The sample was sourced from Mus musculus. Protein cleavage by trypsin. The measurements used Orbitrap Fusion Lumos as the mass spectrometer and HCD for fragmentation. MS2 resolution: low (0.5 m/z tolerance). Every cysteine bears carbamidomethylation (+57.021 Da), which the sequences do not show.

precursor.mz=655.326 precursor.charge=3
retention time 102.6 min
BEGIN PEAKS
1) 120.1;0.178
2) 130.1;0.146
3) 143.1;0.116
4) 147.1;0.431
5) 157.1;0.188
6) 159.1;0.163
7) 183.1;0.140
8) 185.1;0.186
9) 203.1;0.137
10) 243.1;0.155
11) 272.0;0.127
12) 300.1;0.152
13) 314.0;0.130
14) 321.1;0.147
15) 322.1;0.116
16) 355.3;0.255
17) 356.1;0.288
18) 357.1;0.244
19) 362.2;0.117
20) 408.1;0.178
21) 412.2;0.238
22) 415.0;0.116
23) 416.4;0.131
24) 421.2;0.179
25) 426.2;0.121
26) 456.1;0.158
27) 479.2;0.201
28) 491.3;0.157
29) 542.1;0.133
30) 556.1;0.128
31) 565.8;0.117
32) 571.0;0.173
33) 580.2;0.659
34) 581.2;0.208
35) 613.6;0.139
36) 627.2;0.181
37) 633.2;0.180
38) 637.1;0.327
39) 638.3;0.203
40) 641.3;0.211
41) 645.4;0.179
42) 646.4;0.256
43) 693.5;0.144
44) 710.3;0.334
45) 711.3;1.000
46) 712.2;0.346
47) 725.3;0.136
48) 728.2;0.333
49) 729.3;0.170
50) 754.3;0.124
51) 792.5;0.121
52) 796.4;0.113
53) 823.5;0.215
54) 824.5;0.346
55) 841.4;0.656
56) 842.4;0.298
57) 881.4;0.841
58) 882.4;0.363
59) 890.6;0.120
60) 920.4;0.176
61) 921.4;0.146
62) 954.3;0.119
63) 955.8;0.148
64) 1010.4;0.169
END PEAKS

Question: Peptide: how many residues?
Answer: 20 amino acid residues.

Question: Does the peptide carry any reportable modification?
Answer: No reportable modification.

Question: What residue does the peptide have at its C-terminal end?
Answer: K, lysine.

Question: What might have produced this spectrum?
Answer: SPPSGSQSLLEGIMTASSSK
ID confidence: 99%
Lower-ranked matches: nothing close

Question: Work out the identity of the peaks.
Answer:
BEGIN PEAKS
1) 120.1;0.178 unknown
2) 130.1;0.146 y1-NH3
3) 143.1;0.116 unknown
4) 147.1;0.431 y1
5) 157.1;0.188 a2
6) 159.1;0.163 unknown
7) 183.1;0.140 unknown
8) 185.1;0.186 b2
9) 203.1;0.137 unknown
10) 243.1;0.155 unknown
11) 272.0;0.127 unknown
12) 300.1;0.152 unknown
13) 314.0;0.130 unknown
14) 321.1;0.147 y3
15) 322.1;0.116 unknown
16) 355.3;0.255 unknown
17) 356.1;0.288 unknown
18) 357.1;0.244 unknown
19) 362.2;0.117 unknown
20) 408.1;0.178 y4
21) 412.2;0.238 unknown
22) 415.0;0.116 unknown
23) 416.4;0.131 unknown
24) 421.2;0.179 unknown
25) 426.2;0.121 b5
26) 456.1;0.158 unknown
27) 479.2;0.201 y5
28) 491.3;0.157 unknown
29) 542.1;0.133 unknown
30) 556.1;0.128 unknown
31) 565.8;0.117 unknown
32) 571.0;0.173 b12++
33) 580.2;0.659 y6
34) 581.2;0.208 y6 M+1
35) 613.6;0.139 unknown
36) 627.2;0.181 b13++
37) 633.2;0.180 unknown
38) 637.1;0.327 unknown
39) 638.3;0.203 unknown
40) 641.3;0.211 b7
41) 645.4;0.179 unknown
42) 646.4;0.256 unknown
43) 693.5;0.144 unknown
44) 710.3;0.334 b8-H2O
45) 711.3;1.000 y7
46) 712.2;0.346 y7 M+1
47) 725.3;0.136 unknown
48) 728.2;0.333 b8
49) 729.3;0.170 b8 M+1
50) 754.3;0.124 unknown
51) 792.5;0.121 unknown
52) 796.4;0.113 unknown
53) 823.5;0.215 unknown
54) 824.5;0.346 y8
55) 841.4;0.656 b9
56) 842.4;0.298 b9 M+1
57) 881.4;0.841 y9
58) 882.4;0.363 y9 M+1
59) 890.6;0.120 y18++
60) 920.4;0.176 unknown
61) 921.4;0.146 unknown
62) 954.3;0.119 unknown
63) 955.8;0.148 unknown
64) 1010.4;0.169 unknown
END PEAKS

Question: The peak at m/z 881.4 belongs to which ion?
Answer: The peak at m/z 881.4 belongs to y9, i.e. the last 9 residues (GIMTASSSK), charge 1+.

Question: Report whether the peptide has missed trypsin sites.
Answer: The peptide contains none.